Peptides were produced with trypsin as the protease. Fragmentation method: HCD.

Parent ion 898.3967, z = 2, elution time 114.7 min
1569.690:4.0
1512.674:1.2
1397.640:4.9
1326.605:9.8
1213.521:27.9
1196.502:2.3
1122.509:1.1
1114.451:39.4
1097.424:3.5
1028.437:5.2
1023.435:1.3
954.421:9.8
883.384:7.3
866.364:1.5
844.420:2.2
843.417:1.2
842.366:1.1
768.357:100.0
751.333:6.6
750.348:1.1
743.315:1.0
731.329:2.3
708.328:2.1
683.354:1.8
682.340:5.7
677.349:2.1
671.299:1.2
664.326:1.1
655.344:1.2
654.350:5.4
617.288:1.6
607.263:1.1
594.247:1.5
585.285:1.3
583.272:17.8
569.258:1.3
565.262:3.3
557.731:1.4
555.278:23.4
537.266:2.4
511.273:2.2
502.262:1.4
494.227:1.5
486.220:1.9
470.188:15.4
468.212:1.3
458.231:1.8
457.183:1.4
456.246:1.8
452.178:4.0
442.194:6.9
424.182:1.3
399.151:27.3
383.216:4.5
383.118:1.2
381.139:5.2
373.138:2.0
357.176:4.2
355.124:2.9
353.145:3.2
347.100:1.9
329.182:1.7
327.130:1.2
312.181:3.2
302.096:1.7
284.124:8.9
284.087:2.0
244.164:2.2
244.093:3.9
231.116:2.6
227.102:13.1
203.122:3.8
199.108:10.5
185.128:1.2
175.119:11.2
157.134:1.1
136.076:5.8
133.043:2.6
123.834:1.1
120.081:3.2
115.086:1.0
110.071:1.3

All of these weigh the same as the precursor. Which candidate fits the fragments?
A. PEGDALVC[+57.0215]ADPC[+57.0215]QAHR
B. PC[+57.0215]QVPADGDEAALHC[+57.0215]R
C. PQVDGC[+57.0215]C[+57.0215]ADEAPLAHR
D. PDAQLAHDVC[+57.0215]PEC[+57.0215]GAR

Candidate A, PEGDALVC[+57.0215]ADPC[+57.0215]QAHR. Ion matches (b and y): 24 for A, 4 for B, 3 for C and 3 for D.

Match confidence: 0.99
Assigned peaks: 768.357 is y6; 1114.451 is y9; 1213.521 is y10; 399.151 is b4; 555.278 is a6; 583.272 is b6; 470.188 is b5; 227.102 is b2; 175.119 is y1; 199.108 is a2; 954.421 is y8; 1326.605 is y11; 284.124 is b3; 883.384 is y7; 442.194 is a5; 751.333 is y6-NH3; 682.340 is b7; 654.350 is a7; 1028.437 is b10; 381.139 is b4-H2O; 1397.640 is y12; 383.216 is y3; 357.176 is GDAL internal; 1569.690 is y14; 452.178 is b5-H2O; 244.093 is GDA internal; 1097.424 is y9-NH3; 565.262 is b6-H2O; 312.181 is y2; 133.043 is immonium C(cam); 1196.502 is y10-NH3; 511.273 is y4; 373.138 is EGDA internal; 284.087 is EGD-H2O internal; 347.100 is C[+57.0215]AD internal; 302.096 is EGD internal; 866.364 is y7-NH3; 594.247 is PC[+57.0215]QAH internal; 557.731 is y9^2+; 457.183 is PC[+57.0215]QA internal; 110.071 is immonium H; 185.128 is AL internal; 1512.674 is y13; 671.299 is y5; 842.366 is b8; 664.326 is b7-H2O; 607.263 is y10^2+; 157.134 is AL-CO internal